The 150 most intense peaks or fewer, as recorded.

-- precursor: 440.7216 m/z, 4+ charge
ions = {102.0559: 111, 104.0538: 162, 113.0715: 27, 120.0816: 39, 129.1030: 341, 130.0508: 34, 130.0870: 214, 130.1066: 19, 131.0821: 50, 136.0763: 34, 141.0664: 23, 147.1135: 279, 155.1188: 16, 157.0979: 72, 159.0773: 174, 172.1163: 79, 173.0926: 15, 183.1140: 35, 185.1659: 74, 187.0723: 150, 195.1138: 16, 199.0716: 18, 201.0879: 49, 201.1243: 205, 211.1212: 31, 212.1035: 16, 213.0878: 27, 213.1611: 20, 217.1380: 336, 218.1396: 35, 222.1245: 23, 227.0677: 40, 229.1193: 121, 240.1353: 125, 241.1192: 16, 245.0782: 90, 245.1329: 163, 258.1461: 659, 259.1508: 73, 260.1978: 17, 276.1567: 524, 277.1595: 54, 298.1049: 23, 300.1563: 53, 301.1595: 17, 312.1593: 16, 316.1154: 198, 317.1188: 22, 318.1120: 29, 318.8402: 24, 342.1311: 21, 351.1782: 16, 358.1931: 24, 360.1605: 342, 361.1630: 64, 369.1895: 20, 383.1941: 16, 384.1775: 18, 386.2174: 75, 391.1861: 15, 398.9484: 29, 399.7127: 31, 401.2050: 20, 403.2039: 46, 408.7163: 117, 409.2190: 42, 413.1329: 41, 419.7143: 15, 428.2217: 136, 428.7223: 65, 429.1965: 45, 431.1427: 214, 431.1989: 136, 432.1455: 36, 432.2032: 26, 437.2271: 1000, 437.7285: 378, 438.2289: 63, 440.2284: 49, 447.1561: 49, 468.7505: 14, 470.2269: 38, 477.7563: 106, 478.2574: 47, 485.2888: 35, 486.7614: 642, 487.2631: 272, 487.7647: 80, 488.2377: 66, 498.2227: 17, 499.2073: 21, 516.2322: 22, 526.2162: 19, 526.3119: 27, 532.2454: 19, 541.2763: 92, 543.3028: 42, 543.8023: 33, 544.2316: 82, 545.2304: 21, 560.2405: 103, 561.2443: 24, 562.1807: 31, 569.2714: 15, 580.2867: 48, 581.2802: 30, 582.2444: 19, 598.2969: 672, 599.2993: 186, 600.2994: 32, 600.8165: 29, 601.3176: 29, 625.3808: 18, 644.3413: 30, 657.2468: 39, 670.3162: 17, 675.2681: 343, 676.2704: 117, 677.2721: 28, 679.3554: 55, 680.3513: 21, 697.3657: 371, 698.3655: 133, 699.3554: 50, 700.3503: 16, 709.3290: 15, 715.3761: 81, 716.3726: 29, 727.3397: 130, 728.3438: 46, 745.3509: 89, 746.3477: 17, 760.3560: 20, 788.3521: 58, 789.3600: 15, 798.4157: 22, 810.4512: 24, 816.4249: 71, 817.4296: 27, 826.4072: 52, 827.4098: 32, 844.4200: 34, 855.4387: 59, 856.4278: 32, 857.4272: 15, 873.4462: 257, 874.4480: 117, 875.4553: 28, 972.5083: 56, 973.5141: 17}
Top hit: MLDAEDIVGTARPDEK
Confidence: 0.99
PTMs: none; Elemental formula: C73H122N20O28S; Error: +6.5 ppm; Share of listed intensity explained: 79%; Backbone bonds with an ion: 14 of 15
Fragment assignments:
mz,ion
147.1135,y1 +K
276.1567,y2 +E
391.1861,y3 +D
488.2377,y4 +P
644.3413,y5 +R
715.3761,y6 +A
358.1931,y6++
816.4249,y7 +T
408.7163,y7++
873.4462,y8 +G
437.2271,y8++
972.5083,y9 +V
486.7614,y9++
543.3028,y10++ +I
600.8165,y11++ +D
245.1329,b2 +ML
360.1605,b3 +D
431.1989,b4 +A
560.2405,b5 +E
675.2681,b6 +D
788.3521,b7 +I
129.1030,y1-H2O
130.0870,y1-NH3
258.1461,y2-H2O
470.2269,y4-H2O
697.3657,y6-H2O
798.4157,y7-H2O
399.7127,y7-H2O++
855.4387,y8-H2O
856.4278,y8-NH3
428.2217,y8-H2O++
477.7563,y9-H2O++
217.1380,a2
403.2039,a4
532.2454,a5
760.3560,a7
131.0821,internal GT-CO
141.0664,internal GT-H2O
157.0979,internal VG
159.0773,internal GT
173.0926,internal TA
185.1659,internal IV-CO
187.0723,internal DA
201.0879,internal AE
201.1243,internal LD-CO
213.0878,internal PD
213.1611,internal IV
227.0677,internal ED-H2O
229.1193,internal LD
245.0782,internal ED
298.1049,internal DAE-H2O
300.1563,internal LDA
316.1154,internal DAE
342.1311,internal PDE
369.1895,internal RPD
386.2174,internal GTAR
429.1965,internal LDAE
431.1427,internal DAED
440.2284,internal ARPD
102.0559,E immonium
104.0538,M immonium
130.1066,y1-H2O isotope
218.1396,a2 isotope
259.1508,y2-H2O isotope
277.1595,y2 isotope
301.1595,internal LDA isotope
317.1188,internal DAE isotope
361.1630,b3 isotope
409.2190,y7++ isotope
428.7223,y8-H2O++ isotope
432.1455,internal DAED isotope
432.2032,b4 isotope
437.7285,y8++ isotope
438.2289,y8++ 2nd isotope
478.2574,y9-H2O++ isotope
487.2631,y9++ isotope
487.7647,y9++ 2nd isotope
543.8023,y10++ isotope
561.2443,b5 isotope
601.3176,y11++ isotope
676.2704,b6 isotope
677.2721,b6 2nd isotope
698.3655,y6-H2O isotope
789.3600,b7 isotope
817.4296,y7 isotope
857.4272,y8-NH3 isotope
874.4480,y8 isotope
875.4553,y8 2nd isotope
973.5141,y9 isotope

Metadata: This sample is of Homo sapiens origin. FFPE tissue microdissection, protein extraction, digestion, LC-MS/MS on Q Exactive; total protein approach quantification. Experimental condition: material: colorectal tissue, microdissected cells (FFPE); clinical group: adenoma. Enzyme used for proteolysis: trypsin. Tandem mass spectra were obtained by HCD.